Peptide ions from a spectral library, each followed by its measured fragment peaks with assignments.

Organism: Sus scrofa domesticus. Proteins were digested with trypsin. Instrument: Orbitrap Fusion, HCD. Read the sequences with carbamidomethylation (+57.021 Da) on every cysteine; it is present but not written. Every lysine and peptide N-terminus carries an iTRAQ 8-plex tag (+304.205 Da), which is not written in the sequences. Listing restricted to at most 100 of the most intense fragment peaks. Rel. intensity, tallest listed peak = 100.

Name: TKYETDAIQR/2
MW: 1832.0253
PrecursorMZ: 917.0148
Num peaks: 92
139.0866 13
141.0930 21
143.1008 24
145.0992 10
145.1099 11
147.1098 22
148.5009 4
149.1163 16
149.3385 3
157.0968 11
158.0811 4
159.1039 10
161.9996 3
163.1107 10
165.1505 3
173.4545 19
173.4735 21
175.1196 46 y1
201.1801 35
203.1831 45
204.5181 6
205.1904 27
219.0815 6
219.1893 21
221.1943 25
223.2013 16
262.6316 6
268.1411 9
283.1378 6
286.1500 9 y2-17
301.3704 3
303.1800 7 y2
304.2304 7
305.2072 23
319.2300 6
323.2161 14
362.2309 10
376.2494 17
382.1984 7
388.2435 12
406.2569 8 b1
451.3100 9
481.2617 7
486.8369 6
487.2983 100 y4
504.3075 9
560.5813 7
602.3343 8 y5
610.8337 7
644.4548 7
647.2491 6
655.3837 7
673.8701 15 b6^2
695.3883 8
699.4315 9
703.3766 22 y6
709.3898 9 b7^2
756.4106 9
765.9244 8 b8^2
797.3470 7
805.9205 9
806.4227 19
806.9183 24
817.3565 8
832.4081 13 y7
836.4726 8
843.0044 7
887.9924 8
891.5791 7
908.0028 9 p-18^2
908.5063 13 p-17^2
977.4639 7 y8-18
995.4891 15 y8
1044.1249 7
1081.1091 6
1115.6461 11
1130.6515 8 b4
1296.8209 7
1315.0604 7
1330.7329 7
1346.7433 14 b6
1347.7208 9
1371.7687 7
1397.8529 10
1462.6996 7
1511.8114 9
1528.8226 66
1610.8418 7
1668.8645 8
1670.9597 10
1686.9404 19
1688.9370 9
Confidence in the match: 99%

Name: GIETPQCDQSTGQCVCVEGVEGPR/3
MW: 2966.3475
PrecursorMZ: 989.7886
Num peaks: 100
110.0712 5
133.0432 14 Imm-C(cam)
139.0865 6
141.0934 15
143.1012 13
145.0996 5
145.1115 6
147.1100 15
149.1168 7
159.1039 4
169.1338 7
173.4556 5
173.4747 4
175.1193 11 y1
186.0873 7 int. GQ
189.0870 4 int. ST
198.0867 4
201.1816 16
203.1838 22
205.1907 10
219.1923 13
221.1945 17
223.2019 8
226.1189 20 int. PQ
232.1117 18 int. CV-28
244.0928 4 int. DQ
255.1450 10 y2-17
260.1064 12 int. CV
272.0687 6
272.1718 10 y2
276.0648 10 int. CD
287.1353 5 int. TGQ
293.0917 4
305.2086 15
312.1675 12 y3-17
325.1870 4
329.1934 65 y3
346.1188 5 int. GQC
350.6808 4
356.1578 5
362.2296 37 b1
386.1514 5 int. PQC
389.1514 4 int. CVE
404.1237 12 int. QCD
420.1356 4 int. CVC
420.2354 13
434.2520 13
441.2115 7 y4-17
447.3187 17 a2
451.3151 10
458.2328 24 y4
475.3136 36 b2
484.1478 5
501.1750 23 int. PQCD
517.2456 4
518.2012 7
534.3149 4
548.3676 5
557.3082 6 y5
563.2956 5
576.3599 6 a3
583.2786 4
603.3519 5
604.3565 72 b3
614.3259 56 y6
629.2373 12 int. PQCDQ
629.4257 5
652.3660 4
661.3772 14
677.4097 13 a4
687.3941 28 b4-18
696.3444 11
700.3575 8
704.4047 6
705.4045 100 b4
725.3599 4 y7-18
743.3682 44 y7
799.4216 5
842.4377 26 y8
844.4574 9
902.5271 6 a6
930.5173 36 b6
949.5325 8
985.4485 5 y9-17
1002.4688 72 y9
1029.5200 6
1090.5449 8 b7
1101.5371 32 y10
1205.5737 16 b8
1261.5653 34 y11
1285.6337 14
1333.6293 10 b9
1373.6272 5
1389.6306 6 y12
1446.6495 12 y13
1447.6448 14 y13+i
1448.6302 6
1547.7068 7 y14
1549.6851 4
1635.7347 4
Confidence in the match: 99%